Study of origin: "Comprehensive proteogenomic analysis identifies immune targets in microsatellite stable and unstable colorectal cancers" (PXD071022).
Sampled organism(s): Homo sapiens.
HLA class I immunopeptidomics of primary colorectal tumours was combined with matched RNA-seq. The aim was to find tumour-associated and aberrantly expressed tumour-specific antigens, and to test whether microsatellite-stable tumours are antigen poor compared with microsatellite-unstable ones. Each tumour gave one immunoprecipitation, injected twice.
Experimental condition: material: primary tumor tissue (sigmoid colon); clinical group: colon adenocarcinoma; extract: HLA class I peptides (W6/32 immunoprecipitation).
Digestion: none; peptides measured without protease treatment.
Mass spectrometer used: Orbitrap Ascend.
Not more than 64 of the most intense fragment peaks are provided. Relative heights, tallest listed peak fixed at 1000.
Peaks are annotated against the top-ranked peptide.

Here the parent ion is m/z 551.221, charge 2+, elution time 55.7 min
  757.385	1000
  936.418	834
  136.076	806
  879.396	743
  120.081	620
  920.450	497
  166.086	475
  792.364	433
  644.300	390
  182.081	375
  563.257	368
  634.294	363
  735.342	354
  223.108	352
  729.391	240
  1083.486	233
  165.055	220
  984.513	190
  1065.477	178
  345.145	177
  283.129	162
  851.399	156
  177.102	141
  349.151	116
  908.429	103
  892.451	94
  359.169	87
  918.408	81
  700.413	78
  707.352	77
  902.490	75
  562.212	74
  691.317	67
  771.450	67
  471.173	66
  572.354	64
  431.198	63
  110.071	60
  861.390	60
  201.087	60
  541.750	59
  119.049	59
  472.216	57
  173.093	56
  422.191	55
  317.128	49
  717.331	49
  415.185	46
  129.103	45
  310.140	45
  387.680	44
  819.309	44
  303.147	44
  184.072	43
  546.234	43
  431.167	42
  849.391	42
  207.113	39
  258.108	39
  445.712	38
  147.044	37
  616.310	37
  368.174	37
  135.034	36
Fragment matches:
y1 +Y: 182.081
y2 +T: 283.129
b3 +NAM: 317.128
b4 +N: 431.167
b5 +M: 562.212
b7 +QE: 819.309
Y immonium: 136.076
Possible identities:
1. NAMNMQETY (prob. 90%)
Modified residues: none | Cleavages seen: 5 of 8 | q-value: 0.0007 | From protein: Sorting nexin-4 (SNX4, O95219) | Residues: 72-80 | Protein's organism: Homo sapiens | Neutral mass: 1100.427 Da | Residues whose order the peaks leave open: N1-M3, Q6-E7
Apparently also in the isolation window: RGSFDATGSGF [z=2] - y1 166.086, y2 223.108, y3 310.140, b5 563.257, b6 634.294, b7 735.342, b8 792.364, b9 879.396, b10 936.418